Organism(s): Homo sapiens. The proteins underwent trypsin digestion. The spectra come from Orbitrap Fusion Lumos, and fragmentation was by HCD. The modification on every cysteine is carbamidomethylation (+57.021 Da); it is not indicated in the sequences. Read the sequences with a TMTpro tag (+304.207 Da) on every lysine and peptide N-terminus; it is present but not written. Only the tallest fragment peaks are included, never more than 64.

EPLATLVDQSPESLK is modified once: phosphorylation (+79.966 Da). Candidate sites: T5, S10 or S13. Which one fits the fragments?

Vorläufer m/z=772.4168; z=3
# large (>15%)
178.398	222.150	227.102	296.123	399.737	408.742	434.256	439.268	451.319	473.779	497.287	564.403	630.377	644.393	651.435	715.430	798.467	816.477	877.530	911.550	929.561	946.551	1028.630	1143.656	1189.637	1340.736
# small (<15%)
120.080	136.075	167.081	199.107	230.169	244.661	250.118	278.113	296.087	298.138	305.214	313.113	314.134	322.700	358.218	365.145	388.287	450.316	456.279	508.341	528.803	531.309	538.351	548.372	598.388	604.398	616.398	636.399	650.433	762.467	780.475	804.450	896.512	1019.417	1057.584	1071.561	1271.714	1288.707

S10 carries the modification: EPLATLVDQS(ph)PESLK. On the basis of y_5++ at 439.268, y_3 at 651.435 and y_5 at 877.530, the site that fits is S10, not S13. The ion evidence from b_5 at 816.477, b_6 at 929.561 and b_7 at 1028.630 matches a modified S10 and not a modification on T5.

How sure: 0.99
Annotated peaks:
451.319,y_1
564.403,y_2
651.435,y_3
780.475,y_4
877.530,y_5
439.268,y_5++
434.256,b_1
531.309,b_2
644.393,b_3
715.430,b_4
816.477,b_5
929.561,b_6
1028.630,b_7
1143.656,b_8
1271.714,b_9
762.467,y_4-H2O
946.551,y_6-H3PO4
473.779,y_6-H3PO4++
1189.637,y_8-H3PO4
1288.707,y_9-H3PO4
798.467,b_5-H2O
911.550,b_6-H2O
1340.736,b_10-H3PO4
616.398,a_3
199.107,internal-PE-CO
227.102,internal-PE
296.123,internal-PES-H2O
314.134,internal-PES
305.214,tag ion